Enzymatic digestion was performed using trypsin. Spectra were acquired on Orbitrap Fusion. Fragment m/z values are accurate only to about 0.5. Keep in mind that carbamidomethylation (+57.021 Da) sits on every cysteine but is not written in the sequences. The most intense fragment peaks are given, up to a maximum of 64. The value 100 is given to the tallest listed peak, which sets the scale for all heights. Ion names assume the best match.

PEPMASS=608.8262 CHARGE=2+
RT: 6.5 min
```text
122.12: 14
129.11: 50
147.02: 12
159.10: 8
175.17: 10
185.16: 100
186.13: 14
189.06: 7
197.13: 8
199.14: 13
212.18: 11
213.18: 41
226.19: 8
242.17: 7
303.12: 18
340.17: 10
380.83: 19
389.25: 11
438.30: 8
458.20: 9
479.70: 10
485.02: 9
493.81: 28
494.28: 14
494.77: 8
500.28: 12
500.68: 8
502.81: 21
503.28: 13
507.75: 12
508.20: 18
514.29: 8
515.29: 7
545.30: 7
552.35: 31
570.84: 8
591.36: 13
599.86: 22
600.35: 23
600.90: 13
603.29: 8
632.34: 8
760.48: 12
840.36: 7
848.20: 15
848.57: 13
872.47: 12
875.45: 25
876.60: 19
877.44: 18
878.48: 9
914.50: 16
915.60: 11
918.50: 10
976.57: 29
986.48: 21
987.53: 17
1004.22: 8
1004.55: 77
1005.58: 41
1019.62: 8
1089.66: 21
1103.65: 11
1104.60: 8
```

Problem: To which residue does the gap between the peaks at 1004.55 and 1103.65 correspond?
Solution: The gap amounts to 99.10; the matching residue is valine (V) at residue mass 99.07.

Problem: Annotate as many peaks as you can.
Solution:
m/z 185.16: a2
m/z 1004.55: y8
m/z 129.11: y1-H2O
m/z 213.18: b2
m/z 1005.58: y8+i
m/z 552.35: y9(2+)
m/z 875.45: y7
m/z 599.86: parent-H2O(2+)
m/z 502.81: y8(2+)
m/z 986.48: y8-H2O
m/z 380.83: y6(2+)
m/z 147.02: y1
m/z 760.48: y6
m/z 1103.65: y9
m/z 389.25: y3
m/z 1104.60: y9+i
m/z 438.30: y7(2+)

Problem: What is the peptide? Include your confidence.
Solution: LVEDEELNKK
Conf.: confident

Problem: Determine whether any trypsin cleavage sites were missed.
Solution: The sequence shows 1: after K9.

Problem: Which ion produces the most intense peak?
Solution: Assignment for m/z 185.16: a2, i.e. the first 2 residues (LV), charge 1+, minus CO.

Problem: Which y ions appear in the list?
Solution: y1, y3, y6, y7, y8 and y9.

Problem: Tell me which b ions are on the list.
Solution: b2.